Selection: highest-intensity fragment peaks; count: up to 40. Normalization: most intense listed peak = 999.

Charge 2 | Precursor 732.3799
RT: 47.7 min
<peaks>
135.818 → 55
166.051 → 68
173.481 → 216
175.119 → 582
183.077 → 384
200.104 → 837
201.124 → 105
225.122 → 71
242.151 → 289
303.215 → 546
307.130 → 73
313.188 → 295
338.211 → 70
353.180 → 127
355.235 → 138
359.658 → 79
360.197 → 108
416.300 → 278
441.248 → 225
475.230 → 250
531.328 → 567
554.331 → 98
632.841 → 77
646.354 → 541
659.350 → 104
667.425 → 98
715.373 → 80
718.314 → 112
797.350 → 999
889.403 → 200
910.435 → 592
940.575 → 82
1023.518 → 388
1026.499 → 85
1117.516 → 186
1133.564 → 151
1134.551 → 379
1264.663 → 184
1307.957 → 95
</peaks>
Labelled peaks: 175.119 (y1 +R), 303.215 (y2 +K), 416.300 (y3 +L), 531.328 (y4 +D), 646.354 (y5 +D), 797.350 (y6 +C[+47.9847]), 910.435 (y7 +L), 1023.518 (y8 +I), 1264.663 (y10 +LQ), 200.104 (b2 +AQ), 313.188 (b3 +L), 441.248 (b4 +Q), 554.331 (b5 +I), 1133.564 (y9-18), 1134.551 (y9-17), 183.077 (b2-17), 242.151 (int(QL)), 355.235 (int(LQI))
First choice: AQLQILC[+47.9847]DDLKR 0.90
Precursor mass error: +0.2 ppm
Matched intensity: 76%
Cleavages seen: 10 of 11
Source protein: Paramyosin (MEDL_24660, A0A8S3RM96)
Taxon: Mytilus edulis
Observed mass: 1462.745 Da
Order not fixed by the main ion series: A1-Q2

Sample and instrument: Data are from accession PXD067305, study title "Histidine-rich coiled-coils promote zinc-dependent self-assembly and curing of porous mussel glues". Species of origin: Mytilus edulis. For digestion, trypsin was used. Instrument = Orbitrap Fusion.